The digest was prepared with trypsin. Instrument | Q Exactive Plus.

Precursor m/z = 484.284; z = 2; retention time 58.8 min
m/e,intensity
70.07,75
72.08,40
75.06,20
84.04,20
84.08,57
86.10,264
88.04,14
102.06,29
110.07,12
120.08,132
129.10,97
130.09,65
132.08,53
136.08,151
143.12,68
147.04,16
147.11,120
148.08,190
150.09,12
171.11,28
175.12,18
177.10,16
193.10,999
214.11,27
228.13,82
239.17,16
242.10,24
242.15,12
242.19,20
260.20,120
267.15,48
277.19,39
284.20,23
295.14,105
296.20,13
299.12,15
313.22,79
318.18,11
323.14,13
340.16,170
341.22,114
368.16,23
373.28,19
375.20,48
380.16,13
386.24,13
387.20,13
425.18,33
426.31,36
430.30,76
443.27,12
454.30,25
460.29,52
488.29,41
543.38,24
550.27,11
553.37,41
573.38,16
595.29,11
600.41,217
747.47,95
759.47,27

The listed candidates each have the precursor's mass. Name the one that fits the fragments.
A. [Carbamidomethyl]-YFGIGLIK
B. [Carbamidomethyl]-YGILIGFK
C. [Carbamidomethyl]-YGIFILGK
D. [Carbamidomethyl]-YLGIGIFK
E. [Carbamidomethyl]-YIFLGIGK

Result: A, [Carbamidomethyl]-YFGIGLIK. Number of matched b and y ions: 10 for A, 2 for B, 3 for C, 2 for D and 2 for E.

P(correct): 90%
Peak assignments: 84.08 = immonium K-NH3 | 86.10 = immonium L/I | 120.08 = immonium F | 129.10 = y1-H2O | 130.09 = y1-NH3 | 136.08 = immonium Y | 143.12 = GI-CO internal | 147.11 = y1 | 171.11 = GI internal | 193.10 = a1 | 228.13 = GIG internal | 242.19 = y2-H2O | 260.20 = y2 | 284.20 = IGL internal | 318.18 = FGI internal | 340.16 = a2 | 341.22 = GIGL internal | 368.16 = b2 | 373.28 = y3 | 375.20 = FGIG internal | 425.18 = b3 | 430.30 = y4 | 543.38 = y5 | 595.29 = b5 | 600.41 = y6 | 747.47 = y7